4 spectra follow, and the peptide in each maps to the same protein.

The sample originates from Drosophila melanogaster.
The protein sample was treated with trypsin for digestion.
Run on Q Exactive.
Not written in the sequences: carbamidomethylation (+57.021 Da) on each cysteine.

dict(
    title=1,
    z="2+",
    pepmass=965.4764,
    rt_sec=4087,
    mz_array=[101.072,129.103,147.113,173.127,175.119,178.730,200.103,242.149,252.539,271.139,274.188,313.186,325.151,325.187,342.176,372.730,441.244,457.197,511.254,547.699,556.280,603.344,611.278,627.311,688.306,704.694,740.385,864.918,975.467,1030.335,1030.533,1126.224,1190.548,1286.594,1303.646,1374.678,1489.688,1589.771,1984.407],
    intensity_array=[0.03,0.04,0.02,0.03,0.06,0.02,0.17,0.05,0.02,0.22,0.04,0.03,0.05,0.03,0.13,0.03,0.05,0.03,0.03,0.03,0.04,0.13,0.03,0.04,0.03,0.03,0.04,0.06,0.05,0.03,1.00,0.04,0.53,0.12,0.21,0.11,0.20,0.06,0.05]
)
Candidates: {"AQAAVDALCPCGITVEVR": "99%"}
Identified fragments:
* 175.119 = y1 +R
* 274.188 = y2 +V
* 603.344 = y5 +TVE
* 1030.533 = y9
* 1190.548 = y10 +C
* 1303.646 = y11 +L
* 1374.678 = y12 +A
* 1489.688 = y13 +D
* 200.103 = b2 +AQ
* 271.139 = b3 +A
* 342.176 = b4 +A
* 441.244 = b5 +V
* 556.280 = b6 +D
* 627.311 = b7 +A
* 740.385 = b8 +L
* 325.151 = b4-NH3
* 242.149 = int. AAV
* 101.072 = Q immonium

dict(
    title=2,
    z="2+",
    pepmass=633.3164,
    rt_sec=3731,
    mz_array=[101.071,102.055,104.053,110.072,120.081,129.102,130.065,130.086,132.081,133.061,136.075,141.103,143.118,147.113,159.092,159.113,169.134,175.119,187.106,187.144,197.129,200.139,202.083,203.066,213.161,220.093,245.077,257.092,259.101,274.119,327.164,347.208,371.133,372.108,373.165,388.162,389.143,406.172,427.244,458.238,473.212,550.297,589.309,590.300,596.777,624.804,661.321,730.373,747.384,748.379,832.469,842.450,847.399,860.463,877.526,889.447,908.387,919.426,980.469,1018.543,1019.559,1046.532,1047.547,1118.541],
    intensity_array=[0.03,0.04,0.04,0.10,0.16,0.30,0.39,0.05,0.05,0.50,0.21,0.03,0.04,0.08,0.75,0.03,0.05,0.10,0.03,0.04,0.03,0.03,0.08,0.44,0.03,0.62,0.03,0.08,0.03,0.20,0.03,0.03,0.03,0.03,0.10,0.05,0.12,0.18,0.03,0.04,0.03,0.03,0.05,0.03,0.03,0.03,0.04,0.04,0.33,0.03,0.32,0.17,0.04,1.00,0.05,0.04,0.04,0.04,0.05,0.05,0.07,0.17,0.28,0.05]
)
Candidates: {"KAFGGGATGIWSN": "99%"}
Identified fragments:
* 133.061 = y1 +N
* 220.093 = y2 +S
* 406.172 = y3 +W
* 919.426 = y10
* 200.139 = b2 +KA
* 347.208 = b3 +F
* 589.309 = b7
* 747.384 = b9 +TG
* 860.463 = b10 +I
* 202.083 = y2-H2O
* 203.066 = y2-NH3
* 388.162 = y3-H2O
* 389.143 = y3-NH3
* 842.450 = b10-H2O
* 832.469 = a10
* 624.804 = precursor-NH3++
* 274.119 = int. WS
* 458.238 = int. TGIW
* 120.081 = F immonium
* 159.092 = W immonium

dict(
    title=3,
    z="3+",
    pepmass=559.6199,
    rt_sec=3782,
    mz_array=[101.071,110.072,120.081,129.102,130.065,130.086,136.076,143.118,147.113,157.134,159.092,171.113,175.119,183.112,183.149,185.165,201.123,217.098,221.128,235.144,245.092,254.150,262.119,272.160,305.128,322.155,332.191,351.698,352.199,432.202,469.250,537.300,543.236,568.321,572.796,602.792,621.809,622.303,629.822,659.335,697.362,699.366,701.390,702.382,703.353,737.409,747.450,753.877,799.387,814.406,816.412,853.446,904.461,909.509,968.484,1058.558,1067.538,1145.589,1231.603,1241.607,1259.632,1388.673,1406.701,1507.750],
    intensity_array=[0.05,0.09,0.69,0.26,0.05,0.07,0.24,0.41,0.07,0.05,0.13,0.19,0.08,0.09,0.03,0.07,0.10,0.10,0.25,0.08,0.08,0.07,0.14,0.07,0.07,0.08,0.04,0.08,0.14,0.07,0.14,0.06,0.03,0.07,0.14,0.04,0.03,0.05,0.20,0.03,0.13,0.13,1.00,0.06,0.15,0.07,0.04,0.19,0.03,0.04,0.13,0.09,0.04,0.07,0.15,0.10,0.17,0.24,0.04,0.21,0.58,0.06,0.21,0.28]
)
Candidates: {"GITFNSGALN[Deamidated]LRPCR": "98%"}
Identified fragments:
* 175.119 = y1 +R
* 432.202 = y3 +PC
* 701.390 = y5 +LR
* 816.412 = y6 +N[Deamidated]
* 572.796 = y10++
* 629.822 = y11++ +N
* 703.353 = y12++ +F
* 753.877 = y13++ +T
* 171.113 = b2 +GI
* 272.160 = b3 +T
* 799.387 = y6-NH3
* 1241.607 = y11-NH3
* 1388.673 = y12-NH3
* 254.150 = b3-H2O
* 143.118 = a2
* 262.119 = int. FN
* 120.081 = F immonium

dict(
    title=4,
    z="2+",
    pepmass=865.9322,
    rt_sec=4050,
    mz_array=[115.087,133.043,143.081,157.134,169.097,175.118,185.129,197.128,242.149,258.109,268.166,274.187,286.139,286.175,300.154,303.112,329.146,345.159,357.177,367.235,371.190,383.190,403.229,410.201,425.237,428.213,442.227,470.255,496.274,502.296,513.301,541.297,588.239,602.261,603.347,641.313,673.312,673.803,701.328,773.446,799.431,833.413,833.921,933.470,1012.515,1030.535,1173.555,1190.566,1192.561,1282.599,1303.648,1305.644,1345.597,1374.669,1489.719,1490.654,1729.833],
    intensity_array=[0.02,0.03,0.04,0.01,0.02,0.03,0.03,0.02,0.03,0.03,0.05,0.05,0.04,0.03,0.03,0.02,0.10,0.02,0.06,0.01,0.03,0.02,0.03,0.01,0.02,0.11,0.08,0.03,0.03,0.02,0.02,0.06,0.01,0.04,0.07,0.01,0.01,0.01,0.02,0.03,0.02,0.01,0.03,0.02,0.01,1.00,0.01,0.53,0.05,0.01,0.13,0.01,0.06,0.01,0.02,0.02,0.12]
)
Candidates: {"AAVDALCPCGITVEVR": "99%"}
Identified fragments:
* 175.118 = y1 +R
* 274.187 = y2 +V
* 403.229 = y3 +E
* 502.296 = y4 +V
* 603.347 = y5 +T
* 773.446 = y7 +GI
* 1030.535 = y9 +PC
* 1190.566 = y10 +C
* 1303.648 = y11 +L
* 1489.719 = y13 +DA
* 143.081 = b2 +AA
* 242.149 = b3 +V
* 357.177 = b4 +D
* 428.213 = b5 +A
* 541.297 = b6 +L
* 701.328 = b7 +C
* 1012.515 = y9-H2O
* 410.201 = b5-H2O
* 115.087 = a2
* 513.301 = a6
* 157.134 = int. AL-CO
* 185.129 = int. AL
* 286.139 = int. AVD
* 300.154 = int. DAL
* 345.159 = int. ALC
* 133.043 = C(cam) immonium

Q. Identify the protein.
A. Cytosol aminopeptidase (S-Lap7, Q500X4).

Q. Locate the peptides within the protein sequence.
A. AQAAVDALCPCGITVEVR (223-240), AAVDALCPCGITVEVR (225-240), GITFNSGALNLRPCR (287-301), KAFGGGATGIWSN (403-415).

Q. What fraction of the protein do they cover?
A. Coverage = 46/527 residues = 9%.